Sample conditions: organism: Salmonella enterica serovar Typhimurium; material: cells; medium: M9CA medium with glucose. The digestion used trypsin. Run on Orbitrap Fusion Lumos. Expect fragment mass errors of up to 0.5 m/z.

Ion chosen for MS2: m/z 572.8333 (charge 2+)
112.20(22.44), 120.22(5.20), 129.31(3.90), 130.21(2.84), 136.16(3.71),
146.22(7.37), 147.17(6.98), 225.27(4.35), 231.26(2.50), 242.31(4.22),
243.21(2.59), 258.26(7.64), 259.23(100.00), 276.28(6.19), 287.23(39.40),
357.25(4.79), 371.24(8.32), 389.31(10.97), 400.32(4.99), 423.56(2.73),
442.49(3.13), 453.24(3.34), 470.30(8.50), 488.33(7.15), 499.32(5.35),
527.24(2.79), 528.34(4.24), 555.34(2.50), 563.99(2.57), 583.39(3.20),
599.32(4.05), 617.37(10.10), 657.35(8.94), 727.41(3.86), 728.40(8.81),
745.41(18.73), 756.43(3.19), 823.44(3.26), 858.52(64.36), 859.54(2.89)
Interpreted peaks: y1 +K (147.17), y2 +E (276.28), y3 +L (389.31), y4 +V (488.33), y5 +E (617.37), y6 +Q (745.41), y7 +L (858.52), b2 +[+26.0157]-FL (287.23), b3 +L (400.32), b4 +Q (528.34), b5 +E (657.35), b6 +V (756.43), y2-18 (258.26), y3-18 (371.24), y4-18 (470.30), y5-18 (599.32), y6-18 (727.41), y6-17 (728.40), a1 (146.22), a2 (259.23), p-18^2+ (563.99), imm F (120.22), y7 isotope (859.54)
Call: [+26.0157]-FLLQEVLEK
Assignment confidence: 90%
Calculated mass: 1143.6540 Da; Bonds covered: 7 of 8; Measured neutral mass: 1143.652 Da; Order not fixed by the main ion series: F1-L2